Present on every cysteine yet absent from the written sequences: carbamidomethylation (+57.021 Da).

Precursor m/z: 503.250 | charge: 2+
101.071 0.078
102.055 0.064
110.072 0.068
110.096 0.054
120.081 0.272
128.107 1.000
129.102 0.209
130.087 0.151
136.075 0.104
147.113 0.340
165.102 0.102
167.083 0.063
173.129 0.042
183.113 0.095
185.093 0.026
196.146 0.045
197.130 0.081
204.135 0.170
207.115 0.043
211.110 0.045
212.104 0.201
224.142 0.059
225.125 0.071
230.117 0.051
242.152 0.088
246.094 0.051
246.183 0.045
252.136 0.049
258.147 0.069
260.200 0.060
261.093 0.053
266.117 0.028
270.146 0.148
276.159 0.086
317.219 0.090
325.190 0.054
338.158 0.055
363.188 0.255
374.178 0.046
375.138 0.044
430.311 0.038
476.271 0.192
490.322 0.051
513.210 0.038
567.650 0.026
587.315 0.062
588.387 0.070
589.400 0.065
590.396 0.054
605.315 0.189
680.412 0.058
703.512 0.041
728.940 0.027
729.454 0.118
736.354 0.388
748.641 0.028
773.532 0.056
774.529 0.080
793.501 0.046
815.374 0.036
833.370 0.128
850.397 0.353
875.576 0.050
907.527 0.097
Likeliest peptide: [+42.0106]-LNMELSEK
How sure: very strong
Other contenders: n/a
Monoisotopic mass: 1004.4848 Da
Bond coverage: 7 of 7
Protein: Endoplasmic reticulum resident protein 29 (ERP29, P30040)
Taxon: Homo sapiens
Observed mass: 1004.485 Da
Stretches of unproven order: none
What each peak is: 128.107 = a1, 736.354 = y6, 850.397 = y7, 147.113 = y1, 363.188 = y3, 129.102 = y1-H2O, 476.271 = y4, 605.315 = y5, 130.087 = y1-NH3, 270.146 = b2, 833.370 = y7-NH3, 242.152 = a2, 276.159 = y2, 258.147 = y2-H2O, 102.055 = Imm-E, 261.093 = int ME, 252.136 = b2-H2O, 374.178 = int MEL

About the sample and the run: The sample analysed here came from Homo sapiens. The protease here was trypsin. Fragmented using HCD.